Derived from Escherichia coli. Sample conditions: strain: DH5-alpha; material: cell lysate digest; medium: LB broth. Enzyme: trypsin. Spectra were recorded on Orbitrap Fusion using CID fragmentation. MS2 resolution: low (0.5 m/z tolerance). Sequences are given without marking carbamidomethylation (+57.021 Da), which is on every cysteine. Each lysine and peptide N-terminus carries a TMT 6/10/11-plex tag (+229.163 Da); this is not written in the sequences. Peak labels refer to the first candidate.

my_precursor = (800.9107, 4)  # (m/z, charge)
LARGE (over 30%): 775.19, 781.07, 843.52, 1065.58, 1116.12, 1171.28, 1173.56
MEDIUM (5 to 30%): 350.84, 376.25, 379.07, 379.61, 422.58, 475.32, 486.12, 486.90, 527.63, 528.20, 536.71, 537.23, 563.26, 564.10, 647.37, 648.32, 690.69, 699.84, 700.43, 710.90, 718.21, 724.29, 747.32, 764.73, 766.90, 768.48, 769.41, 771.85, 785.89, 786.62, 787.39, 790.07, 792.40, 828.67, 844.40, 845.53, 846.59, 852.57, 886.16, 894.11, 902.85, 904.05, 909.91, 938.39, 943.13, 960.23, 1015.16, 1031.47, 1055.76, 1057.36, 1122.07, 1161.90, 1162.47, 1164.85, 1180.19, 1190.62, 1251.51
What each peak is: 376.25 (y_1) | 475.32 (y_2) | 647.37 (y_4) | 843.52 (y_6) | 1031.47 (y_8) | 764.73 (y_13^2) | 902.85 (y_15^2) | 960.23 (y_16^2) | 1173.56 (y_20^2) | 563.26 (b_3) | 700.43 (b_4) | 350.84 (b_4^2) | 379.07 (b_5^2) | 486.12 (b_7^2) | 536.71 (b_8^2) | 781.07 (b_12^2) | 724.29 (b_18^3) | 564.10 (b_3 iso1) | 648.32 (y_4 iso1) | 844.40 (y_6 iso1)
First choice: MAMHGVDTPIDYLNSHGTSTPVGDVK
Estimated confidence: 0.99
Molecular formula: C133[13C]8H224N34[15N]2O44S2 | Calculated mass: 3199.6048 Da | Intensity explained: 35% | Organism: Escherichia coli | Observed mass: 3199.614 Da